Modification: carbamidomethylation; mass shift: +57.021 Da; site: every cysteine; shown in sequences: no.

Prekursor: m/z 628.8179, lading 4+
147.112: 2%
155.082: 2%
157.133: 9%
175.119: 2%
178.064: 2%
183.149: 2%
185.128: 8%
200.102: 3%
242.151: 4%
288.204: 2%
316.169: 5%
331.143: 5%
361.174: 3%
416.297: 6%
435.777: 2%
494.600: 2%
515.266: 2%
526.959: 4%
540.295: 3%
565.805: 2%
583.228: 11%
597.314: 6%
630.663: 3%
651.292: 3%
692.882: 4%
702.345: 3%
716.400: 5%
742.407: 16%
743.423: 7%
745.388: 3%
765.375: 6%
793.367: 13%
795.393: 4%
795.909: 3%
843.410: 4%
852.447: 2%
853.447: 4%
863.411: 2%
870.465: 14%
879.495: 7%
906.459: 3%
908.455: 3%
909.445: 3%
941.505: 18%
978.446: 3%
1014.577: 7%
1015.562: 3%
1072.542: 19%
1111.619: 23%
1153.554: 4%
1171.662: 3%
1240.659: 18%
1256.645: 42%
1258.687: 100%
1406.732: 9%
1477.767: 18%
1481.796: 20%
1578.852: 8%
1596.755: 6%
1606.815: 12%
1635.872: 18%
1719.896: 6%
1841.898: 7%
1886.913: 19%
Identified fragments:
- y1+ +K, 147.112
- y7+, 879.495
- y10++ +DAQ, 597.314
- y12+ +NV, 1406.732
- y13+ +A, 1477.767
- y14+ +E, 1606.815
- y15+ +L, 1719.896
- b5+, 583.228
- b7+ +PI, 793.367
- b8+ +L, 906.459
- y14-NH3++, 795.393
- b17-NH3+, 1841.898
- a7+, 765.375
Best hit: GECHVPILEANVDAQPKKESYK, probable, 90%
Calculated mass: 2511.2428 Da | Error: -0.1 ppm | Share of listed intensity explained: 19% | Source protein: Complement factor H-related protein 5 (CFHR5, Q9BXR6) | Protein positions: 145-166 | Organism: Homo sapiens

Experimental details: Sample organism: Homo sapiens. Sample conditions: material: kidney glomeruli (laser-microdissected, FFPE biopsy); clinical group: membranous nephropathy. The proteins were cleaved with trypsin. Note that the instrument was Q Exactive.